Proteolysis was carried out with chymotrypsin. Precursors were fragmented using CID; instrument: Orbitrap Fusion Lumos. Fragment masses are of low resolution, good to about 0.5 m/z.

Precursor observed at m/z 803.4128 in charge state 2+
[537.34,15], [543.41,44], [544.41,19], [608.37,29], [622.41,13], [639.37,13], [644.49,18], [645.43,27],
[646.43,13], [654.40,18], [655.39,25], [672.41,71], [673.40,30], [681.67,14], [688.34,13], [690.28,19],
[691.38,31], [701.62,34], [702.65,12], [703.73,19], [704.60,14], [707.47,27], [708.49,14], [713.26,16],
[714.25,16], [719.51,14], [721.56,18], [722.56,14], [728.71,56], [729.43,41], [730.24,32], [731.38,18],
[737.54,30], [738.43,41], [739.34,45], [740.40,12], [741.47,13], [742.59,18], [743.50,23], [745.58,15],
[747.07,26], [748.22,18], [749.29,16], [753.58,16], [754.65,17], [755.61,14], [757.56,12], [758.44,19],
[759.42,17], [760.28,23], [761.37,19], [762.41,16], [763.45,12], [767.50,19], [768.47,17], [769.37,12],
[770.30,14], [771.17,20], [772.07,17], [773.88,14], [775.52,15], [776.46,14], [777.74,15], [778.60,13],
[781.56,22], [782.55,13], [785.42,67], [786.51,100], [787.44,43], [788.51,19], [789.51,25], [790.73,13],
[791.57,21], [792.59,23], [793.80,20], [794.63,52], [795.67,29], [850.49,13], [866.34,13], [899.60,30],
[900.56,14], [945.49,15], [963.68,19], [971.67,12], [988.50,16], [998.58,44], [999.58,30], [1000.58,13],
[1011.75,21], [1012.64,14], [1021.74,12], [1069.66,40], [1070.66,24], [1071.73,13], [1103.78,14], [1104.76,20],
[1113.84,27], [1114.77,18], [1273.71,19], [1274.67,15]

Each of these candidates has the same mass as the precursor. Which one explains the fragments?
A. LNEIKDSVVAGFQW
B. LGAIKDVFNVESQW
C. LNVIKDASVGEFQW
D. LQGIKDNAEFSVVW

A, which is LNEIKDSVVAGFQW.

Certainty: confident, 98%
Fragment assignments: {"y4": 537.34, "y5": 608.37, "b13^2": 701.62, "y6": 707.47, "y6+i": 708.49, "y7-NH3": 789.51, "precursor-H2O^2": 794.63, "b8": 899.60, "b8+i": 900.56, "b9": 998.58, "b9+i": 999.58, "b10": 1069.66, "b10+i": 1070.66, "b12": 1273.71, "b12+i": 1274.67}